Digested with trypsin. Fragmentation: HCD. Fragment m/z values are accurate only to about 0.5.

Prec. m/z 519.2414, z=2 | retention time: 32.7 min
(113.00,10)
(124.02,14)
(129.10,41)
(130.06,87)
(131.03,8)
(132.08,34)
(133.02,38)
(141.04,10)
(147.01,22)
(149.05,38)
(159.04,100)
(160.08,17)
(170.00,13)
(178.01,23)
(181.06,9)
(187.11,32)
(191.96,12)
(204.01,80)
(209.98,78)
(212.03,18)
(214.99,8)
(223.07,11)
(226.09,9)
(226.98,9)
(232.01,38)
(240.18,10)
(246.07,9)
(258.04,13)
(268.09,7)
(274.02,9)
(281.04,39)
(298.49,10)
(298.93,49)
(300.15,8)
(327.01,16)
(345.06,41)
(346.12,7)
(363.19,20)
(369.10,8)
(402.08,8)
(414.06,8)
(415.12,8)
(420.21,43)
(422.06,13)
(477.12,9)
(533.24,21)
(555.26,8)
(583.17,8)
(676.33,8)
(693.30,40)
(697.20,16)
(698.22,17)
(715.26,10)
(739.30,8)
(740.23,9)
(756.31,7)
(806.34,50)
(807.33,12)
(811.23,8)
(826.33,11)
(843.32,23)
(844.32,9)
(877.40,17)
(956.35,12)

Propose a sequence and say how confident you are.
C[+57.0215]ALC[+57.0215]IGSEK
Chance of being right: 99%
Competing matches: n/a

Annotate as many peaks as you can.
129.10 → y1-H2O
130.06 → y1-NH3
133.02 → a1
147.01 → y1
204.01 → a2
214.99 → b2-NH3
232.01 → b2
327.01 → b3-H2O
345.06 → b3
363.19 → y3
402.08 → y4-H2O
420.21 → y4
477.12 → a4
533.24 → y5
676.33 → y6-NH3
693.30 → y6
806.34 → y7
807.33 → y7 13C
877.40 → y8

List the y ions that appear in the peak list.
y1, y3, y4, y5, y6, y7 and y8.